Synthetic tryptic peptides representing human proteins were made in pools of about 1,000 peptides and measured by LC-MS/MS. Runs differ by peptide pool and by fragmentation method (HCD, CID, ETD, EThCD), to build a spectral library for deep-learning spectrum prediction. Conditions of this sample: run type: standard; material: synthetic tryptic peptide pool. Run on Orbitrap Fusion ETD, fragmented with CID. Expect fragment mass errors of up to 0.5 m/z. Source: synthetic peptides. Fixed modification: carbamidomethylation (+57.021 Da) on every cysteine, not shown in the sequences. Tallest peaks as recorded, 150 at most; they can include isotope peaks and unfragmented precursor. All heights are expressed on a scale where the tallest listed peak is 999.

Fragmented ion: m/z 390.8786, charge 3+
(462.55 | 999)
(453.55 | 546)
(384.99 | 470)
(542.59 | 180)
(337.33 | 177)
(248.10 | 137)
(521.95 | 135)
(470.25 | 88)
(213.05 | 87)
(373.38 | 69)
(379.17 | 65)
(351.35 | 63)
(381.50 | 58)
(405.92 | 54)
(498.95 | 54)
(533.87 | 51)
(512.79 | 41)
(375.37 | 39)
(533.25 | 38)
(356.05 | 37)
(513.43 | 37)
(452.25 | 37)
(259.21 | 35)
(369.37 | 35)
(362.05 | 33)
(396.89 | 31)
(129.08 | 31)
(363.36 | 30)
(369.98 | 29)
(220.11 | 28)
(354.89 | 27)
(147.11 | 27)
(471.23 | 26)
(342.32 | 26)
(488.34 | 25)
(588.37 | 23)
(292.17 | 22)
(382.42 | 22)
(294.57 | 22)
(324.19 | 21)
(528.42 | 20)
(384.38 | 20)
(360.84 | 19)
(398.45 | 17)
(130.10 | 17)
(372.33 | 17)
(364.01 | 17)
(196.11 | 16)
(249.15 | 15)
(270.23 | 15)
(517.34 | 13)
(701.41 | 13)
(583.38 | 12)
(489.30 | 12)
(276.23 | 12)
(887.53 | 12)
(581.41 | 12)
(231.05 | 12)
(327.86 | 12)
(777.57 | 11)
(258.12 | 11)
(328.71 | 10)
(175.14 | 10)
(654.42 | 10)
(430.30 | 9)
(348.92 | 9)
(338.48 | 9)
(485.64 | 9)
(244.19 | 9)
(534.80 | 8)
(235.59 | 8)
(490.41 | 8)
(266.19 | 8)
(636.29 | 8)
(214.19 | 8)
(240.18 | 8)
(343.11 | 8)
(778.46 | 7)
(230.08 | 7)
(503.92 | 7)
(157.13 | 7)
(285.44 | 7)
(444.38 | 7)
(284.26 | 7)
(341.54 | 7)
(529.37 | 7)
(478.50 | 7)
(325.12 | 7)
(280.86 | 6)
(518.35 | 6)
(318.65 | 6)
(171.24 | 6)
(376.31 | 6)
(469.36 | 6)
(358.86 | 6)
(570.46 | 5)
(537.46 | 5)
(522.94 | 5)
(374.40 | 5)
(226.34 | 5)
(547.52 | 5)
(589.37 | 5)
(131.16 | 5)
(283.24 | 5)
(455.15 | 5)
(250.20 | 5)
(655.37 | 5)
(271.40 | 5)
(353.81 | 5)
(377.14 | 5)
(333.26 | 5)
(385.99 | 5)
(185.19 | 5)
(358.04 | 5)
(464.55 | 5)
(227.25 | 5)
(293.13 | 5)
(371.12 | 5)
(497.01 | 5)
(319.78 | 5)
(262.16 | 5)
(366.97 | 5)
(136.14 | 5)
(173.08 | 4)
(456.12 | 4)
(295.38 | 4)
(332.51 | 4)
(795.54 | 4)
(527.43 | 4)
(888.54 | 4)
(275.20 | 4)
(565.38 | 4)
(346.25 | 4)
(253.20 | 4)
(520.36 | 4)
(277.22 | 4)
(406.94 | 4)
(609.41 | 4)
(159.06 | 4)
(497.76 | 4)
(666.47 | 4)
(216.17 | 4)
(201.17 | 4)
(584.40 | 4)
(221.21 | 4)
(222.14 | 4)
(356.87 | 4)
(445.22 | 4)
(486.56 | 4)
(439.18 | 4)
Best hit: SCLRALWHK 99%
Elemental formula: C52H83N17O12S; Mass error: +1.0 ppm; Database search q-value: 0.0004; Observed mass: 1169.614 Da; Stretches of unproven order: W7-H8
Fragment matches:
129.08 → y1-H2O
147.11 → y1
220.11 → a2
248.10 → b2
259.21 → b4(2+)
292.17 → y4(2+)
294.57 → b5(2+)
351.35 → b6(2+)
384.99 → parent-H2O(3+)
405.92 → y6(2+)
452.25 → y3-H2O
462.55 → y7(2+)
470.25 → y3
471.23 → y3+i
512.79 → b8(2+)
542.59 → y8(2+)
588.37 → b5
589.37 → b5+i